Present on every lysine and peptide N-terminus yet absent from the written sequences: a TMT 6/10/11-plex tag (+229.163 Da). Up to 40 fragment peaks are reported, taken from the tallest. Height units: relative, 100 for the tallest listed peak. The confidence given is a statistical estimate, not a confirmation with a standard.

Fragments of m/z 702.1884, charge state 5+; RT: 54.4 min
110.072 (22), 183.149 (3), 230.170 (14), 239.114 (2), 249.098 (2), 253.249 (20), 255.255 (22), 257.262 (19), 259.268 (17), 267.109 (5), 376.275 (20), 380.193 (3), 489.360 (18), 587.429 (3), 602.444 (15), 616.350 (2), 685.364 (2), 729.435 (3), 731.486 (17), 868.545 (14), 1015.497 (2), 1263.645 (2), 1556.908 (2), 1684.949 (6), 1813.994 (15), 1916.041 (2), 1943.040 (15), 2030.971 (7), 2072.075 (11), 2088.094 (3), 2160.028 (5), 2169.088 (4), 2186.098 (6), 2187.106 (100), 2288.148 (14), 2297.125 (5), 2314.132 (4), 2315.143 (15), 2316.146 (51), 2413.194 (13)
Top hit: KHSEKEEEEEEDEPLIHEIIK
Confidence in the match: near certain
Runners-up: none
Formula: C143[13C]16H256N32[15N]4O51
Error: +2.6 ppm
Intensity explained: 73%
Observed mass: 3505.906 Da
Order not shown by the fragments: H2-E8
Assigned peaks:
110.072	Imm-H
230.170	tag ion
239.114	int(HE-CO)
249.098	int(HE-H2O)
267.109	int(HE)
376.275	y1
380.193	int(IHE)
489.360	y2
587.429	b1
602.444	y3
616.350	int(EKE)
731.486	y4
868.545	y5
1263.645	b15^2+
1684.949	b8
1813.994	b9
1943.040	b10
2072.075	b11
2169.088	b12-H2O
2187.106	b12
2288.148	a13
2316.146	b13
2413.194	b14

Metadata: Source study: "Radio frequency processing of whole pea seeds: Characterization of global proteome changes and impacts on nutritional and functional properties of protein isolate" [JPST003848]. In terms of species, the sample is from Lathyrus oleraceus subsp. oleraceus. The digest was prepared with trypsin. The instrument used was Q Exactive.